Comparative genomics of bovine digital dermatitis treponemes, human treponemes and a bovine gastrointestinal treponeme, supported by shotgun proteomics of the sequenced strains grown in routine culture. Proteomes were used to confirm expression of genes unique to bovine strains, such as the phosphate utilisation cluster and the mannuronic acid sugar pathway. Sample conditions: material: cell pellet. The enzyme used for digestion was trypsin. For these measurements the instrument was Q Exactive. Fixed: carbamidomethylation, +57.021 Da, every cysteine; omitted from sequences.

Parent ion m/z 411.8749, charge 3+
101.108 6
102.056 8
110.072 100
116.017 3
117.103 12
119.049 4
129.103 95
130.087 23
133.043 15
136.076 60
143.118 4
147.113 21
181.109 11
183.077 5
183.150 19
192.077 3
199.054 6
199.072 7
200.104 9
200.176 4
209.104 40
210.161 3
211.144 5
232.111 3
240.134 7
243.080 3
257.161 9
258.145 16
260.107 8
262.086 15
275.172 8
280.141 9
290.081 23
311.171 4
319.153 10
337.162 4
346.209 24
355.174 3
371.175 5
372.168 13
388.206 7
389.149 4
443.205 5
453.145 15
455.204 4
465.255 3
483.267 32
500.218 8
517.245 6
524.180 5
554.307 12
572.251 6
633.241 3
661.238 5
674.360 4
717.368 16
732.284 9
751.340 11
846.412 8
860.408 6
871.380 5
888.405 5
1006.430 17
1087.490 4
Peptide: KVCEYAHAQK
Certainty: confident, 99%
Alternatives: none in contention
PTMs: only the fixed ones
Theoretical neutral mass: 1232.5972 Da
Bonds covered: 7 of 9
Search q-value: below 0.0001
Precursor neutral mass: 1232.603 Da
Residues whose order the peaks leave open: K1-C3
Assigned peaks: 147.113 y1+, 275.172 y2+, 346.209 y3+, 483.267 y4+, 554.307 y5+, 717.368 y6+, 846.412 y7+, 388.206 b3+, 517.245 b4+, 751.340 b6+, 888.405 b7+, 129.103 y1-H2O+, 130.087 y1-NH3+, 257.161 y2-H2O+, 258.145 y2-NH3+, 465.255 y4-H2O+, 210.161 b2-H2O+, 211.144 b2-NH3+, 371.175 b3-NH3+, 500.218 b4-NH3+, 871.380 b7-NH3+, 101.108 a1+, 200.176 a2+, 860.408 a7+, 181.109 internal AH-CO, 200.104 internal AQ, 209.104 internal AH, 232.111 internal VC-CO, 260.107 internal VC, 262.086 internal CE-CO, 280.141 internal AHA, 290.081 internal CE, 337.162 internal HAQ, 372.168 internal YAH, 389.149 internal VCE, 443.205 internal YAHA, 453.145 internal CEY, 524.180 internal CEYA, 102.056 E immonium, 110.072 H immonium, 133.043 C(cam) immonium, 136.076 Y immonium